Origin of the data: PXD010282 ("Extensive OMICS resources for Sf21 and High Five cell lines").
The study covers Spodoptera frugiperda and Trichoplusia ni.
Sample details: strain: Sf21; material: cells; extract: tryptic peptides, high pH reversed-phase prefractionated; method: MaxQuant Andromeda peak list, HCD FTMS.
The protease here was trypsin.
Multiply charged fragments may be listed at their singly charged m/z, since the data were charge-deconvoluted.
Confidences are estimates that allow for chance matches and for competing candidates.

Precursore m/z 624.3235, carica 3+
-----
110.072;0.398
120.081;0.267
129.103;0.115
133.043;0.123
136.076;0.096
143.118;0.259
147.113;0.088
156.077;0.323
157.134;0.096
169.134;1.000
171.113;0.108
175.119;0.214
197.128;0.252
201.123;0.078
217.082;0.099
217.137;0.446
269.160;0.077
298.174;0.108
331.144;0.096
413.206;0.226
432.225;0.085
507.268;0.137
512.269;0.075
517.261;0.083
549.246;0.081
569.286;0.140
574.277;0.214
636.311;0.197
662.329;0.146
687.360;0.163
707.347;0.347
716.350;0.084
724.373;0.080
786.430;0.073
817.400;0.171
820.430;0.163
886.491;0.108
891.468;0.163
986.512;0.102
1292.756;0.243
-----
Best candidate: IMPVTDVNAITFHYLH
Estimated probability: 0.90
Competing matches: none in contention
Explained intensity: 40% | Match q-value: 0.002 | Taxon: Spodoptera frugiperda | Precursor neutral mass: 1869.949 Da | Cleavage: one end was not made by the enzyme | Order taken from the database: I1-I10
Fragment assignments:
-----
110.072;0.398 immonium H
120.081;0.267 immonium F
129.103;0.115 ?
133.043;0.123 ?
136.076;0.096 immonium Y
143.118;0.259 ?
147.113;0.088 ?
156.077;0.323 y1+
157.134;0.096 ?
169.134;1.000 ?
171.113;0.108 ?
175.119;0.214 ?
197.128;0.252 ?
201.123;0.078 ?
217.082;0.099 ?
217.137;0.446 a2+
269.160;0.077 y2+
298.174;0.108 internal PVT
331.144;0.096 ?
413.206;0.226 internal PVTD
432.225;0.085 y3+
507.268;0.137 ?
512.269;0.075 internal PVTDV
517.261;0.083 ?
549.246;0.081 internal TFHY
569.286;0.140 y4+
574.277;0.214 ?
636.311;0.197 ?
662.329;0.146 ?
687.360;0.163 ?
707.347;0.347 y12-NH3++
716.350;0.084 y5+
724.373;0.080 ?
786.430;0.073 ?
817.400;0.171 y6+
820.430;0.163 ?
886.491;0.108 ?
891.468;0.163 ?
986.512;0.102 ?
1292.756;0.243 ?
-----